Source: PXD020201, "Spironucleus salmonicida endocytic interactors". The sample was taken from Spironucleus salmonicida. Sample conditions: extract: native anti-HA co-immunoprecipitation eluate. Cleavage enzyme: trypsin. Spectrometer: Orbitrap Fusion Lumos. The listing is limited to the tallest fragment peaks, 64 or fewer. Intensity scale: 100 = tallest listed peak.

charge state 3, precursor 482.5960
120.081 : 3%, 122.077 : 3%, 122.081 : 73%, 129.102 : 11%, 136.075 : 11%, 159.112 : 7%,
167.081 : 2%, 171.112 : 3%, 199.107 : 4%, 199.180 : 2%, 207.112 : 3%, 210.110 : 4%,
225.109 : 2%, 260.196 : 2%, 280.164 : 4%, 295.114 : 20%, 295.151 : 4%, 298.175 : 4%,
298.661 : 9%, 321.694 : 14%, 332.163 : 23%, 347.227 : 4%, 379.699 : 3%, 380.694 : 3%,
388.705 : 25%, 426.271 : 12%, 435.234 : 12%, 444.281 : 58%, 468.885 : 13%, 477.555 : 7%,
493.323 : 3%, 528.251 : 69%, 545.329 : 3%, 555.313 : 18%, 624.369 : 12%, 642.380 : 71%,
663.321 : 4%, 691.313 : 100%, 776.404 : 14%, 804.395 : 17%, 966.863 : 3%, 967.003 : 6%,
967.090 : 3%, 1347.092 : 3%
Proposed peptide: AQRGDYIPTPSLK
P(correct): 99%
Competing matches: n/a
Modified residues: none
Theoretical neutral mass: 1444.7674 Da
Precursor error: -0.9 ppm
Share of listed intensity explained: 62%
Bond coverage: 7 of 12
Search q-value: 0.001
Protein: Uncharacterized protein (SS50377_16776, V6LGT6)
Residues the ladder does not order: A1-D5, L12-K13
Ions assigned: 260.196 [y2]; 347.227 [y3]; 444.281 [y4]; 545.329 [y5]; 642.380 [y6]; 321.694 [y6(2+)]; 528.251 [b5]; 691.313 [b6]; 804.395 [b7]; 129.102 [y1-H2O]; 426.271 [y4-H2O]; 624.369 [y6-H2O]; 663.321 [a6]; 776.404 [a7]; 171.112 [int(PT-CO)]; 199.107 [int(PT)]; 280.164 [int(PSL-H2O)]; 298.175 [int(PSL)]; 136.075 [imm(Y)]